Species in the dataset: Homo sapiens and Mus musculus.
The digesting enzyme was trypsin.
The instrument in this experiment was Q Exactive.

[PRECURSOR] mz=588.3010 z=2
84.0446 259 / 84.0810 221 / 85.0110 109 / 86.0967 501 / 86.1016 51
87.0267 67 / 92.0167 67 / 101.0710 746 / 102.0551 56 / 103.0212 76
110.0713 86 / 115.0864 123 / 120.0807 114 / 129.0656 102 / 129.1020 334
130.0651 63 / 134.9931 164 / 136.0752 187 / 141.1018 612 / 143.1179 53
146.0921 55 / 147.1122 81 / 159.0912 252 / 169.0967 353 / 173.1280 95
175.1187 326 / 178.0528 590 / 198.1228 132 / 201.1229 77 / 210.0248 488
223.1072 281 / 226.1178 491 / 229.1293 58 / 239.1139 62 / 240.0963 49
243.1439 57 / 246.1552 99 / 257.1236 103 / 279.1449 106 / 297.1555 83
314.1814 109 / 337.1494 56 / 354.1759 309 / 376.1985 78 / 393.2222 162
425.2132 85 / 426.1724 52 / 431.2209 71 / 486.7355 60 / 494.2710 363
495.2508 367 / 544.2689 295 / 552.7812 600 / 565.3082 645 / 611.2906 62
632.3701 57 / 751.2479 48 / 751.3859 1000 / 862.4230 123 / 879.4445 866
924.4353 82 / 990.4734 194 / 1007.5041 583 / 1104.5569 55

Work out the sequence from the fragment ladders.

Precursor m/z 588.3010, charge 2+, neutral mass 1174.587 Da.

The y ions, taken from the C-terminus, build up from water plus a proton (19.018):
y1 175.1187: +156.1009 = R
y2 246.1552: +71.0365 = A
y3 393.2222: +147.0670 = F
y4 494.2710: +101.0488 = T
y5 565.3082: +71.0372 = A
y6 751.3859: +186.0777 = W
y7 879.4445: +128.0586 = Q
y8 1007.5041: +128.0596 = Q
y9 1104.5569: +97.0528 = P
From the last y ion to the whole peptide (MH+): 71.04 = A

For the b series, read from the N-terminus and start from a proton (1.007):
b2 169.0967: +168.0894 = perhaps A + P (order unknown)
b3 297.1555: +128.0588 = Q
b4 425.2132: +128.0577 = Q
b5 611.2906: +186.0774 = W

The matched peptide reads APQQWATFAR and has a calculated mass of 1174.588 Da.

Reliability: near certain, 99%
Annotation: 175.1187 -> y1, 246.1552 -> y2, 393.2222 -> y3, 494.2710 -> y4, 565.3082 -> y5, 751.3859 -> y6, 376.1985 -> y6^2, 879.4445 -> y7, 1007.5041 -> y8, 1104.5569 -> y9, 552.7812 -> y9^2, 169.0967 -> b2, 297.1555 -> b3, 425.2132 -> b4, 611.2906 -> b5, 229.1293 -> y2-NH3, 862.4230 -> y7-NH3, 431.2209 -> y7-H2O^2, 990.4734 -> y8-NH3, 495.2508 -> y8-H2O^2, 544.2689 -> y9-NH3^2, 279.1449 -> b3-H2O, 141.1018 -> a2, 198.1228 -> int. PQ-CO, 226.1178 -> int. PQ, 257.1236 -> int. QQ, 354.1759 -> int. PQQ, 84.0446 -> immonium Q-NH3, 101.0710 -> immonium Q, 120.0807 -> immonium F, 159.0912 -> immonium W